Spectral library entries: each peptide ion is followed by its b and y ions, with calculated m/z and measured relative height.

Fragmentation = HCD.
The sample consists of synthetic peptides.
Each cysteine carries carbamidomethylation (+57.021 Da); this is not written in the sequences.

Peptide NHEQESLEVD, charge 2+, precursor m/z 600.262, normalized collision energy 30
<pre>
134.045 : 0.11 = y(1)
233.113 : 0.39 = y(2)
252.109 : 0.10 = b(2)
362.156 : 0.03 = y(3)
363.146 : 0.10 = b(6)(2+)
381.152 : 0.09 = b(3)
419.688 : 0.05 = b(7)(2+)
484.209 : 0.05 = b(8)(2+)
509.210 : 0.08 = b(4)
638.253 : 0.20 = b(5)
725.285 : 0.30 = b(6)
838.369 : 0.34 = b(7)
967.412 : 1.00 = b(8)
</pre>

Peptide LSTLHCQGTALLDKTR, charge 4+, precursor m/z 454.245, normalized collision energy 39
<pre>
175.119 : 0.38 = y(1)
201.123 : 0.13 = b(2)
202.634 : 0.02 = y(3)(2+)
260.148 : 0.05 = y(4)(2+)
276.167 : 0.18 = y(2)
316.690 : 0.11 = y(5)(2+)
373.232 : 0.09 = y(6)(2+)
404.262 : 0.90 = y(3)
408.751 : 0.02 = y(7)(2+)
467.242 : 0.03 = y(12)(3+)
487.785 : 0.01 = y(9)(2+)
519.289 : 1.00 = y(4)
547.287 : 0.01 = b(15)(3+)
631.830 : 0.03 = y(11)(2+)
632.373 : 0.91 = y(5)
700.359 : 0.05 = y(12)(2+)
745.457 : 0.39 = y(6)
816.494 : 0.25 = y(7)
917.541 : 0.04 = y(8)
974.563 : 0.13 = y(9)
1069.510 : 0.02 = b(10)
1102.621 : 0.03 = y(10)
1262.652 : 0.04 = y(11)
</pre>

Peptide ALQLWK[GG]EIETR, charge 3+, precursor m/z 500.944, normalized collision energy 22
<pre>
175.119 : 0.02 = y(1)
185.128 : 0.35 = b(2)
259.650 : 0.05 = y(4)(2+)
276.167 : 0.14 = y(2)
313.187 : 0.30 = b(3)
324.172 : 0.01 = y(5)(2+)
405.209 : 0.39 = y(3)
426.271 : 0.15 = b(4)
427.748 : 0.11 = b(6)(2+)
445.241 : 0.39 = y(6)(2+)
492.269 : 0.10 = b(7)(2+)
518.293 : 0.29 = y(4)
538.280 : 0.56 = y(7)(2+)
548.811 : 0.03 = b(8)(2+)
594.822 : 0.68 = y(8)(2+)
612.350 : 0.13 = b(5)
647.336 : 0.39 = y(5)
658.852 : 1.00 = y(9)(2+)
715.394 : 0.10 = y(10)(2+)
854.488 : 0.03 = b(6)
889.474 : 0.06 = y(6)
983.531 : 0.09 = b(7)
1075.553 : 0.04 = y(7)
</pre>

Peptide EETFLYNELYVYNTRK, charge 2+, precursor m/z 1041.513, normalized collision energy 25
<pre>
518.305 : 0.33 = y(4)
620.293 : 0.33 = b(5)
681.368 : 1.00 = y(5)
780.436 : 0.67 = y(6)
861.946 : 0.33 = y(13)(2+)
912.470 : 0.67 = y(14)(2+)
943.500 : 0.67 = y(7)
1056.584 : 0.33 = y(8)
1185.626 : 0.33 = y(9)
1299.669 : 1.00 = y(10)
1462.733 : 0.67 = y(11)
</pre>

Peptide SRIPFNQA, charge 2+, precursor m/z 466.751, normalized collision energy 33
<pre>
218.114 : 0.06 = y(2)
227.642 : 0.11 = b(4)(2+)
244.140 : 0.43 = b(2)
332.156 : 0.03 = y(3)
357.224 : 1.00 = b(3)
358.198 : 0.03 = b(6)(2+)
422.227 : 0.07 = b(7)(2+)
454.277 : 0.06 = b(4)
576.278 : 0.03 = y(5)
601.346 : 0.78 = b(5)
715.389 : 0.67 = b(6)
843.447 : 0.05 = b(7)
</pre>

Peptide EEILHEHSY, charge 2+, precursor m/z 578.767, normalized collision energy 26
<pre>
182.081 : 0.21 = y(1)
259.092 : 0.77 = b(2)
268.111 : 0.02 = y(4)(2+)
269.113 : 0.62 = y(2)
336.640 : 0.08 = y(5)(2+)
372.177 : 0.37 = b(3)
393.182 : 0.14 = y(6)(2+)
406.172 : 0.31 = y(3)
444.714 : 0.23 = b(7)(2+)
449.725 : 0.35 = y(7)(2+)
485.261 : 0.07 = b(4)
488.230 : 0.53 = b(8)(2+)
514.246 : 0.14 = y(8)(2+)
535.215 : 0.28 = y(4)
622.320 : 0.14 = b(5)
672.274 : 1.00 = y(5)
751.362 : 0.15 = b(6)
785.358 : 0.83 = y(6)
888.421 : 0.35 = b(7)
898.442 : 0.52 = y(7)
975.453 : 0.09 = b(8)
1027.484 : 0.05 = y(8)
</pre>

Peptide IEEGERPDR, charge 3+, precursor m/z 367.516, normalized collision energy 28
<pre>
175.119 : 0.11 = y(1)
243.134 : 0.05 = b(2)
272.154 : 0.04 = y(4)(2+)
365.186 : 0.16 = y(6)(2+)
387.199 : 0.07 = y(3)
429.707 : 0.50 = y(7)(2+)
494.228 : 1.00 = y(8)(2+)
</pre>

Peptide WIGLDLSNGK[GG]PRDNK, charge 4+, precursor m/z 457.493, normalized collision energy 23
<pre>
147.113 : 0.04 = y(1)
261.156 : 0.13 = y(2)
300.171 : 0.15 = b(2)
315.172 : 0.04 = y(5)(2+)
348.184 : 0.03 = y(8)(3+)
357.192 : 0.02 = b(3)
377.195 : 0.14 = y(9)(3+)
414.890 : 0.08 = y(10)(3+)
436.241 : 0.04 = y(6)(2+)
453.232 : 0.27 = y(11)(3+)
464.752 : 0.36 = y(7)(2+)
470.276 : 0.04 = b(4)
490.927 : 0.02 = y(12)(3+)
509.934 : 0.16 = y(13)(3+)
521.773 : 0.76 = y(8)(2+)
522.939 : 0.01 = b(13)(3+)
532.284 : 0.01 = y(4)
547.629 : 0.09 = y(14)(3+)
565.289 : 1.00 = y(9)(2+)
585.303 : 0.39 = b(5)
621.831 : 0.15 = y(10)(2+)
629.337 : 0.10 = y(5)
679.345 : 0.33 = y(11)(2+)
698.387 : 0.11 = b(6)
735.887 : 0.02 = y(12)(2+)
764.397 : 0.06 = y(13)(2+)
</pre>

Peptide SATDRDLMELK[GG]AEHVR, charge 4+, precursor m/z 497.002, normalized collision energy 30
<pre>
159.076 : 0.25 = b(2)
175.119 : 0.11 = y(1)
206.127 : 0.02 = y(3)(2+)
274.187 : 0.08 = y(2)
306.167 : 0.03 = y(5)(2+)
322.854 : 0.03 = y(7)(3+)
409.549 : 0.03 = y(9)(3+)
411.246 : 0.15 = y(3)
427.236 : 0.22 = y(6)(2+)
483.778 : 0.25 = y(7)(2+)
537.619 : 0.06 = y(12)(3+)
540.289 : 0.29 = y(4)
548.299 : 0.18 = y(8)(2+)
575.962 : 0.16 = y(13)(3+)
604.297 : 0.05 = b(15)(3+)
609.644 : 1.00 = y(14)(3+)
611.326 : 0.61 = y(5)
613.819 : 0.35 = y(9)(2+)
633.323 : 0.22 = y(15)(3+)
646.279 : 0.10 = b(6)
759.363 : 0.18 = b(7)
853.464 : 0.17 = y(6)
890.404 : 0.03 = b(8)
966.548 : 0.05 = y(7)
</pre>

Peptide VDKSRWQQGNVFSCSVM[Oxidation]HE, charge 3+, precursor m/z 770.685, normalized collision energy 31
<pre>
148.060 : 0.18 = y(1)
215.103 : 0.14 = b(2)
285.119 : 0.73 = y(2)
389.647 : 0.07 = y(6)(2+)
430.230 : 0.05 = b(4)
432.155 : 0.40 = y(3)
433.163 : 0.11 = y(7)(2+)
450.738 : 0.04 = b(7)(2+)
506.697 : 0.04 = y(8)(2+)
514.767 : 0.18 = b(8)(2+)
531.223 : 0.07 = y(4)
543.278 : 0.17 = b(9)(2+)
600.299 : 1.00 = b(10)(2+)
618.255 : 0.23 = y(5)
649.834 : 0.55 = b(11)(2+)
723.368 : 0.15 = b(12)(2+)
766.884 : 0.07 = b(13)(2+)
772.410 : 0.14 = b(6)
778.286 : 0.29 = y(6)
865.318 : 0.70 = y(7)
900.469 : 0.19 = b(7)
940.912 : 0.06 = y(15)(2+)
984.428 : 0.12 = y(16)(2+)
1012.386 : 0.81 = y(8)
1028.527 : 0.09 = b(8)
1048.475 : 0.11 = y(17)(2+)
1085.549 : 0.10 = b(9)
1111.455 : 0.13 = y(9)
1199.592 : 0.15 = b(10)
1282.519 : 0.06 = y(11)
1298.660 : 0.09 = b(11)
</pre>

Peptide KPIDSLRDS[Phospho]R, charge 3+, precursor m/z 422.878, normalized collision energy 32
<pre>
175.119 : 1.00 = y(1)
226.155 : 0.35 = b(2)
342.117 : 0.35 = y(2)
454.266 : 0.40 = b(4)
463.259 : 0.30 = b(8)(2+)
464.698 : 0.20 = y(7)(2+)
541.298 : 0.30 = b(5)
569.766 : 0.60 = y(9)(2+)
654.382 : 0.15 = b(6)
928.388 : 0.50 = y(7)
1041.472 : 0.15 = y(8)
</pre>

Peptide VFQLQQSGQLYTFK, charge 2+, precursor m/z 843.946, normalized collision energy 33
<pre>
147.113 : 0.18 = y(1)
247.144 : 0.47 = b(2)
294.181 : 0.27 = y(2)
375.203 : 1.00 = b(3)
395.229 : 0.43 = y(3)
488.287 : 0.16 = b(4)
558.292 : 0.43 = y(4)
616.345 : 0.07 = b(5)
671.376 : 0.21 = y(5)
744.404 : 0.05 = b(6)
799.435 : 0.07 = y(6)
856.456 : 0.32 = y(7)
943.488 : 0.64 = y(8)
1016.516 : 0.02 = b(9)
1071.547 : 0.44 = y(9)
1129.600 : 0.02 = b(10)
1199.605 : 0.40 = y(10)
1312.690 : 0.46 = y(11)
1440.748 : 0.07 = y(12)
</pre>

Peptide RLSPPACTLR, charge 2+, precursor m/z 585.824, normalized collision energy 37
<pre>
175.119 : 1.00 = y(1)
270.192 : 0.10 = b(2)
276.169 : 0.12 = b(5)(2+)
288.203 : 0.11 = y(2)
311.687 : 0.06 = b(6)(2+)
357.224 : 0.23 = b(3)
359.189 : 0.07 = y(6)(2+)
389.251 : 0.05 = y(3)
391.703 : 0.02 = b(7)(2+)
407.716 : 0.31 = y(7)(2+)
442.226 : 0.02 = b(8)(2+)
454.277 : 0.05 = b(4)
620.318 : 0.06 = y(5)
622.367 : 0.43 = b(6)
717.371 : 0.28 = y(6)
782.398 : 0.18 = b(7)
814.424 : 0.55 = y(7)
883.445 : 0.30 = b(8)
901.456 : 0.62 = y(8)
996.530 : 0.15 = b(9)
1014.540 : 0.45 = y(9)
</pre>

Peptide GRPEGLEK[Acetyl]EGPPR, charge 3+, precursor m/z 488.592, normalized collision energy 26
<pre>
175.119 : 0.07 = y(1)
185.116 : 0.07 = y(3)(2+)
213.627 : 0.03 = y(4)(2+)
214.130 : 0.07 = b(2)
272.172 : 0.08 = y(2)
305.669 : 0.06 = b(6)(2+)
363.201 : 0.19 = y(6)(2+)
369.224 : 0.27 = y(3)
370.190 : 0.08 = b(7)(2+)
426.246 : 1.00 = y(4)
427.722 : 0.03 = y(7)(2+)
440.225 : 0.06 = b(4)
455.243 : 0.35 = b(8)(2+)
497.247 : 0.16 = b(5)
519.764 : 0.17 = b(9)(2+)
548.275 : 0.06 = b(10)(2+)
555.289 : 0.68 = y(5)
610.331 : 0.35 = b(6)
625.822 : 0.02 = y(11)(2+)
725.394 : 0.24 = y(6)
739.373 : 0.31 = b(7)
854.437 : 0.07 = y(7)
909.479 : 0.12 = b(8)
1038.521 : 0.03 = b(9)
1095.543 : 0.04 = b(10)
</pre>